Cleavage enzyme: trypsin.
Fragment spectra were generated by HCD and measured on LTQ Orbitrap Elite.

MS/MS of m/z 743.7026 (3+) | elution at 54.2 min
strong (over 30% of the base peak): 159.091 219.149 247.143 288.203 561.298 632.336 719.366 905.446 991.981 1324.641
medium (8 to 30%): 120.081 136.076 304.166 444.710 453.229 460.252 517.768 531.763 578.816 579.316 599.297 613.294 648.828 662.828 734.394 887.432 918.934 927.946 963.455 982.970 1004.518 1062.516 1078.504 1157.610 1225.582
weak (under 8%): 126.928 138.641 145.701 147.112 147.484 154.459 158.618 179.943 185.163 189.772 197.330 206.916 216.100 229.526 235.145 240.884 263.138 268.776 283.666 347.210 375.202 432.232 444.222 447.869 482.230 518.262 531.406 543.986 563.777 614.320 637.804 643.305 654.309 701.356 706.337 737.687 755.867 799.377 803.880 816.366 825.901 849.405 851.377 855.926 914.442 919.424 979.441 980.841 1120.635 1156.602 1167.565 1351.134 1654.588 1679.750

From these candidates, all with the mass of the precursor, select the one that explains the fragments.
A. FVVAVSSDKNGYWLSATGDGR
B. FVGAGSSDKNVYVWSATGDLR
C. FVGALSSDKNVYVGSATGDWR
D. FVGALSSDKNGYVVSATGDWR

B fits best.

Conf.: 0.99
Peaks accounted for: 905.446: y8; 719.366: y7; 991.981: y19^2+; 219.149: a2; 159.091: imm(W); 247.143: b2; 632.336: y6; 561.298: y5; 1324.641: b13; 288.203: y2; 1062.516: b11; 1004.518: y9; 1225.582: b12; 136.076: imm(Y); 120.081: imm(F); 982.970: y19-H2O^2+; 444.710: y8-NH3^2+; 460.252: y4; 927.946: y17^2+; 531.763: b11^2+; 613.294: b12^2+; 453.229: y8^2+; 963.455: b10; 304.166: b3; 887.432: y8-H2O; 662.828: b13^2+; 1167.565: y10; 701.356: y7-H2O; 849.405: b9; 799.377: b15^2+; 825.901: b16-H2O^2+; 614.320: y6-H2O; 444.222: y8-H2O^2+; 482.230: b10^2+; 855.926: y15^2+; 263.138: int. VY; 347.210: a4; 755.867: b14^2+; 654.309: b13-NH3^2+; 375.202: b4; 235.145: int. VY-CO